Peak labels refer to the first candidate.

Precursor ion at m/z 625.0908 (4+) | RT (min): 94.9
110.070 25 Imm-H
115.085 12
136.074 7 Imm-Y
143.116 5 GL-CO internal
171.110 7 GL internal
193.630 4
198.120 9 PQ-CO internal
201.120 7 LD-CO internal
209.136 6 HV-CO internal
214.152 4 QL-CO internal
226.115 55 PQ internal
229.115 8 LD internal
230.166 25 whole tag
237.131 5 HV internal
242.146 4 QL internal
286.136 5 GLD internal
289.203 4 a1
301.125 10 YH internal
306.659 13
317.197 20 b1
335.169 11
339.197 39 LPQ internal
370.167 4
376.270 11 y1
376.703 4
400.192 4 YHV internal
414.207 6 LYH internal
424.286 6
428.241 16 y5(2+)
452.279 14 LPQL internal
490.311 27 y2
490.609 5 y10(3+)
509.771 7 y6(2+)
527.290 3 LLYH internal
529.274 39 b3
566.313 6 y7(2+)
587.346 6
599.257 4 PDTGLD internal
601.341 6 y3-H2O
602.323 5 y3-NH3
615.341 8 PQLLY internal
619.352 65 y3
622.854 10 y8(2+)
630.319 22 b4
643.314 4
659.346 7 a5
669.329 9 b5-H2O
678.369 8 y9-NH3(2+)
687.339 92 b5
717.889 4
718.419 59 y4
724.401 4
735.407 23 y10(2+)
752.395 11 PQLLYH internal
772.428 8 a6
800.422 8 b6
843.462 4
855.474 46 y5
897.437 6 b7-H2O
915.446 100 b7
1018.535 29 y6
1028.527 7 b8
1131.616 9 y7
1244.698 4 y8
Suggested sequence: [TMT6plex]-SPDTGLDLPQLLYHVENK[TMT6plex]
Conf.: 99%
Close rivals: none
Modifications: a TMT 6/10/11-plex tag on the N-terminus and a TMT 6/10/11-plex tag on K18
Calculated monoisotopic mass: 2496.3630 Da
Explained intensity: 92%
From protein: Inositol polyphosphate 1-phosphatase (Inpp1, P49442)
Taxon: Mus musculus
Stretches of unproven order: P2-D3, P9-Q10

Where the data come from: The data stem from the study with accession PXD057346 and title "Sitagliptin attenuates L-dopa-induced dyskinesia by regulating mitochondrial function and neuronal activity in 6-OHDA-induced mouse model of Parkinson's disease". The material is from Mus musculus. The sample: run type: fraction series; material: striatum; mixed conditions: vehicle + L-dopa and sitagliptin + L-dopa; fraction: fraction 05. For digestion, trypsin was used. Which instrument and fragmentation? Orbitrap Exploris 240 and HCD.